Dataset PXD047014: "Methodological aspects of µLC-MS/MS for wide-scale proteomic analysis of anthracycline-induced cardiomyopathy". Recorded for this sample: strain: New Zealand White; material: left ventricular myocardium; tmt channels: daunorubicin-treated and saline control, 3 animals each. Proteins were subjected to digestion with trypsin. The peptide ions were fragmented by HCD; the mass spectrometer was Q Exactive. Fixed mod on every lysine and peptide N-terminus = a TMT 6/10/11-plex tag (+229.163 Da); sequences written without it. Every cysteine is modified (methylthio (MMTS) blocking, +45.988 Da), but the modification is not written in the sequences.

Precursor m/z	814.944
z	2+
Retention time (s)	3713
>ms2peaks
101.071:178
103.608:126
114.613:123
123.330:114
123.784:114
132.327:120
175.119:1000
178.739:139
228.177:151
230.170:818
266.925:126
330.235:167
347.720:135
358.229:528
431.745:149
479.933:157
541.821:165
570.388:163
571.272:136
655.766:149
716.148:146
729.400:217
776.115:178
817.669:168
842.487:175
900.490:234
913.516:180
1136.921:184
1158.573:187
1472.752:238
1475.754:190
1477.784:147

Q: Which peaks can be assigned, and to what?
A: y1 +R = 175.119; y8 = 900.490; y10 +EE = 1158.573; b1 +Q = 358.229; b4 +LEE = 729.400; b5 +L = 842.487; b6 +A = 913.516; a1 = 330.235; Q immonium = 101.071; whole tag = 230.170

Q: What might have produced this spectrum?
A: QLEELAQQAVDR
Estimated probability: 99%

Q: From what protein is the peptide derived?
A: Glutathione synthetase (GSS, G1SH63), residues 14 to 25.

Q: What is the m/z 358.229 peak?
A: m/z 358.229: b1, the first residue (Q), charge 1+.